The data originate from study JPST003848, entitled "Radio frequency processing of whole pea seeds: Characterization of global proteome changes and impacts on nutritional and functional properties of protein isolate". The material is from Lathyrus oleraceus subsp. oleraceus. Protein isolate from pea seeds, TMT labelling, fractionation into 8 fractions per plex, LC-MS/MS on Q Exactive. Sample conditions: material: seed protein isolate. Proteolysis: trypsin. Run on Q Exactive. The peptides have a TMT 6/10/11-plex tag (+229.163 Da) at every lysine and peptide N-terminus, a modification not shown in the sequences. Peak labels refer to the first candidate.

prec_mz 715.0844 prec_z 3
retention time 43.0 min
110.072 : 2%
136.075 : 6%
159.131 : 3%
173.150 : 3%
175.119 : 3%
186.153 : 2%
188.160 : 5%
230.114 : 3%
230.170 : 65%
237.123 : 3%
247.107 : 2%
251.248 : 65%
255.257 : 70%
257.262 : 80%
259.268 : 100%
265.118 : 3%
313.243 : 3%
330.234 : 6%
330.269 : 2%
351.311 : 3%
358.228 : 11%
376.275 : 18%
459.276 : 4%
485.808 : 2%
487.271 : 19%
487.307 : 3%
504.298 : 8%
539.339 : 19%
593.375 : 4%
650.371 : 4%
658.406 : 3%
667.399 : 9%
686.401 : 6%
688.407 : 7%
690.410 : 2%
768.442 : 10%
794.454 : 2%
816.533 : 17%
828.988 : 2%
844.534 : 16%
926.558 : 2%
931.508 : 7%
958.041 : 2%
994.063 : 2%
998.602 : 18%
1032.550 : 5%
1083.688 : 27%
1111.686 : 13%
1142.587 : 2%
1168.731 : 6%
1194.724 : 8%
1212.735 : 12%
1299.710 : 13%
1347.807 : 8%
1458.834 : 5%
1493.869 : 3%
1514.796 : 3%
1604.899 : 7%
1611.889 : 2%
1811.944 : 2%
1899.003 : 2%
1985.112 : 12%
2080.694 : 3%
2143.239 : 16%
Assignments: 376.275 [y1 +K], 539.339 [y2 +Y], 667.399 [y3 +Q], 768.442 [y4 +T], 931.508 [y5 +Y], 1032.550 [y6 +T], 1299.710 [y9 +PGL], 828.988 [y10++ +K], 358.228 [b1 +Q], 487.271 [b2 +E], 844.534 [b3 +K], 998.602 [b5 +PG], 1111.686 [b6 +L], 1212.735 [b7 +T], 688.407 [b8++ +Y], 1604.899 [b10 +TQ], 1194.724 [b7-H2O], 1458.834 [b9-H2O], 330.234 [a1], 459.276 [a2], 816.533 [a3], 1083.688 [a6], 2143.239 [parent], 136.075 [immonium Y], 230.170 [cleaved tag]
Candidate: QEKPGLTYTQYK
Reliability: 99%
Molecular formula: C90[13C]12H162N19[15N]3O27 | Error: +0.9 ppm | Cleavages seen: 10 of 11 | Observed mass: 2142.231 Da | Residues the ladder does not order: P4-G5